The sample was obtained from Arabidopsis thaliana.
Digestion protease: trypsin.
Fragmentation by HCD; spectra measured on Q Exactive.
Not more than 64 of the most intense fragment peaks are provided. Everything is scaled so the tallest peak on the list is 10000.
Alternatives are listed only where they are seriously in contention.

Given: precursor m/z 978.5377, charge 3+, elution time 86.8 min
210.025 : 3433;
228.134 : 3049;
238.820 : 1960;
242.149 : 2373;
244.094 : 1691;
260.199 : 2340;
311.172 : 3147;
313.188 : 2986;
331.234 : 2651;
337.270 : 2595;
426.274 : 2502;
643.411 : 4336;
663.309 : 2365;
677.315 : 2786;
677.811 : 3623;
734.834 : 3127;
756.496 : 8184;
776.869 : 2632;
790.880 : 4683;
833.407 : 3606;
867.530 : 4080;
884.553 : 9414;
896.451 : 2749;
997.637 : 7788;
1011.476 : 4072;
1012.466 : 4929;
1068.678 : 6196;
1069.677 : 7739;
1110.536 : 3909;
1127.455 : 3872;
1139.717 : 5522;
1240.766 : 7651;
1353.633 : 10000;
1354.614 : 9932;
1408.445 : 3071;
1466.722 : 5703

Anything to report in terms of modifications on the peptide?
Yes. Modification entry: carbamidomethylation on C4.

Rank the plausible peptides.
ILAC[Carbamidomethyl]MHGLDVGGEINLTAAIQIAQLALK 0.99

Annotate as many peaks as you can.
internal-IN at 228.134, internal-IQ at 242.149, internal-GGE at 244.094, y(2) at 260.199, internal-AIQ at 313.188, y(3) at 331.234, internal-AIQI at 426.274, y(6) at 643.411, b(13)(2+) at 677.315, b(13)(2+) iso1 at 677.811, y(7) at 756.496, b(15)(2+) at 790.880, y(8)-NH3 at 867.530, y(8) at 884.553, b(8) at 896.451, y(9) at 997.637, b(9) at 1011.476, y(10) at 1068.678, y(10) iso1 at 1069.677, b(10) at 1110.536, y(11) at 1139.717, y(12) at 1240.766, b(13) at 1353.633, b(14) at 1466.722

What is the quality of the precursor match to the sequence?
That is an error of +1.2 ppm, since the calculated m/z is 978.5365.

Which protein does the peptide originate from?
26S proteasome non-ATPase regulatory subunit 4 homolog (RPN10, P55034), residues 72 to 99.